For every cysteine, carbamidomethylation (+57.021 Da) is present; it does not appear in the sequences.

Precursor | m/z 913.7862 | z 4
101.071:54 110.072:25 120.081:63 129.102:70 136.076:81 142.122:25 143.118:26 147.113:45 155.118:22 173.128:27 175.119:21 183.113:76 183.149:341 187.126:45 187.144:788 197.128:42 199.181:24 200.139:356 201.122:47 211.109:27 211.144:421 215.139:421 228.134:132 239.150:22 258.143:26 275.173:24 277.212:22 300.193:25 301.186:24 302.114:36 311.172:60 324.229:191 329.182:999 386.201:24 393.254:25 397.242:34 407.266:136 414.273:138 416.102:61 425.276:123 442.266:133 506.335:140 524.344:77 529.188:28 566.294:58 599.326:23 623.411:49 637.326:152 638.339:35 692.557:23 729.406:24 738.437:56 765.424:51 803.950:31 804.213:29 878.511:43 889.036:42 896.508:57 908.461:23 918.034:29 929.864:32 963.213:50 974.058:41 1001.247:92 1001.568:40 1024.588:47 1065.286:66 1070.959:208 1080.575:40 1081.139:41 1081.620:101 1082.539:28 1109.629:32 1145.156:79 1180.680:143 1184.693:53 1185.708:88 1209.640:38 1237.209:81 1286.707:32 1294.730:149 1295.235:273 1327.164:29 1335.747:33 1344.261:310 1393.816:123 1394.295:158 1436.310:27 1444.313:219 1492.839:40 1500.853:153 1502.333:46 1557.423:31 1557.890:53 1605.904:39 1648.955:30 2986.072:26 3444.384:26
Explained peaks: 147.113 [y1]; 275.173 [y2]; 566.294 [y4]; 637.326 [y5]; 765.424 [y6]; 878.511 [y7]; 1080.575 [y9]; 1209.640 [y10]; 974.058 [y16(2+)]; 1024.588 [y17(2+)]; 1081.139 [y18(2+)]; 1145.156 [y19(2+)]; 1180.680 [y20(2+)]; 1237.209 [y21(2+)]; 1294.730 [y22(2+)]; 1344.261 [y23(2+)]; 896.508 [y23(3+)]; 1393.816 [y24(2+)]; 1444.313 [y25(2+)]; 963.213 [y25(3+)]; 1500.853 [y26(2+)]; 1557.423 [y27(2+)]; 1605.904 [y28(2+)]; 1070.959 [y28(3+)]; 215.139 [b2]; 329.182 [b3]; 442.266 [b4]; 129.102 [y1-H2O]; 258.143 [y2-NH3]; 386.201 [y3-NH3]; 1335.747 [y23-NH3(2+)]; 197.128 [b2-H2O]; 311.172 [b3-H2O]; 187.144 [a2]; 301.186 [a3]; 414.273 [a4]; 173.128 [TV-CO internal]; 183.113 [TV-H2O internal]; 183.149 [IP-CO internal]; 200.139 [KA internal]; 201.122 [TV internal]; 211.144 [IP internal]; 228.134 [IN internal]; 300.193 [TVV internal]; 324.229 [IPL internal]; 425.276 [PLLT internal]; 524.344 [PLLTV internal]; 623.411 [PLLTVV internal]; 101.071 [immonium Q]; 136.076 [immonium Y]; 1295.235 [y22(2+) isotope]
Plausible peptides:
  TINIPLLTVVDLAQLTLLRELIEAMLKAYQQK, probability 99%
Modifications: none | Monoisotopic mass: 3651.1049 Da | Error: +3.0 ppm | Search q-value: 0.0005 | From protein: Lysosome membrane protein 2 (Scarb2, O35114) | Residues: 135-166 | Protein's organism: Mus musculus | Order taken from the database: T1-I2, L17-I22, A24-M25, Y29-Q30

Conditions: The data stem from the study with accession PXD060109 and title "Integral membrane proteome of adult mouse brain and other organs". The sample was taken from Mus musculus. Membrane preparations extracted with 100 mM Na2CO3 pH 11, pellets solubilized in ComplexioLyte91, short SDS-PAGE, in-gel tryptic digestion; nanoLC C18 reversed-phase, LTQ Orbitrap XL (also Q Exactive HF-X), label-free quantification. Sample details: genotype: wild type; material: heart; extract: integral membrane fraction (carbonate-extracted); time: adult. The protein sample was treated with trypsin for digestion.